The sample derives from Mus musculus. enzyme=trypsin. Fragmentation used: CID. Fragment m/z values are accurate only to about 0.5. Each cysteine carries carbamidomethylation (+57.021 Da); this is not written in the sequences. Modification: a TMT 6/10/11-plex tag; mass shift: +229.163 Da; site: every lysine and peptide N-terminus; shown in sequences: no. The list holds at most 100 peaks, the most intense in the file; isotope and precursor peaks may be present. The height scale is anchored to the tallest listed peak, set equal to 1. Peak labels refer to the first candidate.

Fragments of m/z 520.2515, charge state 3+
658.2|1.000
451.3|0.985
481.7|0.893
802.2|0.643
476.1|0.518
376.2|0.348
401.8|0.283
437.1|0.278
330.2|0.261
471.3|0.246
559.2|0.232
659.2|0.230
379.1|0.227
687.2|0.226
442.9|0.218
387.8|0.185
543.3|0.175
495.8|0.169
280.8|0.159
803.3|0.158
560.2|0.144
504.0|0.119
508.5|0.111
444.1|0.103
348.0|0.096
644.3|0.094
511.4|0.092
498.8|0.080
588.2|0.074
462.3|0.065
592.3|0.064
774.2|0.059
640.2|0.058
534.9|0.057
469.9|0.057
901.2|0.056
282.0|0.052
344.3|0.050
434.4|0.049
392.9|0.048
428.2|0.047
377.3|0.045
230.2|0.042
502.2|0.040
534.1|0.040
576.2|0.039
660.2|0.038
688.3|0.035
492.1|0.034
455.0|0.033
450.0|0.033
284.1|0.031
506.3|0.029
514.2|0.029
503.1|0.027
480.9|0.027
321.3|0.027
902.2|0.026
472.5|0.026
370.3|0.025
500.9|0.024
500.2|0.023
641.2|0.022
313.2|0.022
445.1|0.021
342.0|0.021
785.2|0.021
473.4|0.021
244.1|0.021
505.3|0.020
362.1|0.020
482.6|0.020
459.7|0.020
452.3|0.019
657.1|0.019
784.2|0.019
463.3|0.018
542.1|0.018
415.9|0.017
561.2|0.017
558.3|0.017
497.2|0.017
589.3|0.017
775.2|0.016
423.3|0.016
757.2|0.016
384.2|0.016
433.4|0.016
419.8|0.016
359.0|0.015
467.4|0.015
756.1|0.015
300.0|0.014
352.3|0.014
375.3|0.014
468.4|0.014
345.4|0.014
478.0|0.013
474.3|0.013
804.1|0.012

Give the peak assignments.
376.2 y1 +K, 658.2 y3 +S[Phospho]D, 379.1 y4^2 +V, 437.1 y5^2 +D, 444.1 b2 +DV, 559.2 b3 +D, 687.2 b4 +Q, 802.2 b5 +D, 401.8 b5^2, 451.3 b6^2 +V, 640.2 y3-H2O, 387.8 y5-H3PO4^2, 543.3 b8-H3PO4^2, 377.3 y1 13C, 445.1 b2 13C, 659.2 y3 13C, 688.3 b4 13C, 803.3 b5 13C

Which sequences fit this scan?
1. DVDQDVS[Phospho]DK (secure)

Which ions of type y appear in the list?
y1, y3, y4 and y5.

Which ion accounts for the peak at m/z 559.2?
m/z 559.2, ion b3, the first 3 residues (DVD), charge 1+.